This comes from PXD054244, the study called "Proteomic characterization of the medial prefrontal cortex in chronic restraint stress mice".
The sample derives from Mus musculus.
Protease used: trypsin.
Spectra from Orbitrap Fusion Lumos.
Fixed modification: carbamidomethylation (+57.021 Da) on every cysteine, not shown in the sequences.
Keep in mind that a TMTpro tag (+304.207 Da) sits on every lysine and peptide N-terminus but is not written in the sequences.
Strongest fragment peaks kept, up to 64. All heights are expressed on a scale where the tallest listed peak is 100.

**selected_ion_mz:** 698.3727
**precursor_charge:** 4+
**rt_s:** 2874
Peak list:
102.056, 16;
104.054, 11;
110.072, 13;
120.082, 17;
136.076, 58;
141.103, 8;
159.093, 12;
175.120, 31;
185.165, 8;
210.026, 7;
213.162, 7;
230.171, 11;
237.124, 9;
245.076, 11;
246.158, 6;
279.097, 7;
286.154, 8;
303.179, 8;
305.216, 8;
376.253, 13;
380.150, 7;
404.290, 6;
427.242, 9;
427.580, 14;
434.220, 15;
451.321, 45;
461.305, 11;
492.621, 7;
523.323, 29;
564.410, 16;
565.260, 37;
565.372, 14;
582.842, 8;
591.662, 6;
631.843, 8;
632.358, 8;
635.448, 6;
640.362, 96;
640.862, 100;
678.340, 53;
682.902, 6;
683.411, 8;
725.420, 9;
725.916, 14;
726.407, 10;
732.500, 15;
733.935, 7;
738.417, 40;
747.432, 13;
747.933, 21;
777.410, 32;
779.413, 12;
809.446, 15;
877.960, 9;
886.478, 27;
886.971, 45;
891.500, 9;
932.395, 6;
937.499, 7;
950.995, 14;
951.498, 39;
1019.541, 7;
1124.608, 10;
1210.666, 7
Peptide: RIPIHNEDITYDELVLMMQR
ID confidence: very high, 99%
Mods: only the fixed ones
Intensity explained: 62%
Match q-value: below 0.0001
Source protein: TFG protein (Tfg, Q9Z1A1)
Neutral mass: 2789.462 Da
Order taken from the database: R1-H5, N6-E7, I9-T10, Y11-D12
Assignments: 175.120: y1 | 303.179: y2 | 434.220: y3 | 565.260: y4 | 678.340: y5 | 777.410: y6 | 1019.541: y8 | 461.305: b5^2 | 582.842: b7^2 | 640.362: b8^2 | 427.242: b8^3 | 747.432: b10^2 | 886.478: b12^2 | 950.995: b13^2 | 286.154: y2-NH3 | 631.843: b8-NH3^2 | 738.417: b10-H2O^2 | 877.960: b12-NH3^2 | 185.165: internal-LV-CO | 213.162: internal-LV | 245.076: internal-ED | 279.097: internal-YD | 380.150: internal-TYD | 102.056: immonium E | 104.054: immonium M | 110.072: immonium H | 136.076: immonium Y | 305.216: tag ion | 427.580: b8^3 13C | 640.862: b8^2 13C | 747.933: b10^2 13C